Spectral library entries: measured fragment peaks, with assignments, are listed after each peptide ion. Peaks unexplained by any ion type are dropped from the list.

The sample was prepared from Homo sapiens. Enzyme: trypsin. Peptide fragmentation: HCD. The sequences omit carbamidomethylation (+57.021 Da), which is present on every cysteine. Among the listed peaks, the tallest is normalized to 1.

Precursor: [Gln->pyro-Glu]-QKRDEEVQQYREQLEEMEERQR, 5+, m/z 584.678
175.119 0.041 (y1)
229.117 0.039 (EV internal)
230.142 0.061 (y3(2+))
256.134 0.072 (b4(2+))
294.664 0.158 (y4(2+))
311.650 0.050 (b5-18(2+))
376.171 0.059 (b6-18(2+))
385.175 0.118 (b6(2+))
424.705 0.080 (y6(2+))
434.711 0.146 (b7(2+))
489.226 0.081 (y7(2+))
498.743 0.050 (b8(2+))
511.262 0.115 (b4)
544.928 0.049 (y12(3+))
553.749 0.096 (y8(2+))
581.078 0.108 (p-18(5+))
581.276 0.337 (p-17(5+))
581.475 0.498 (p-17(5+) isotope)
581.674 0.382 (p-17(5+) 2nd isotope)
581.874 0.194 (p-17(5+) 3rd isotope)
599.284 0.247 (y13(3+))
610.286 0.044 (y9(2+))
622.293 0.055 (b5-18)
640.303 0.043 (b5)
641.969 0.434 (y14(3+))
642.304 0.624 (y14(3+) isotope)
684.656 0.699 (y15(3+))
684.990 1.000 (y15(3+) isotope)
717.680 0.141 (y16(3+))
718.012 0.237 (y16(3+) isotope)
751.336 0.053 (b6-18)
769.346 0.219 (b6)
868.410 0.088 (b7)
Est. probability: 99%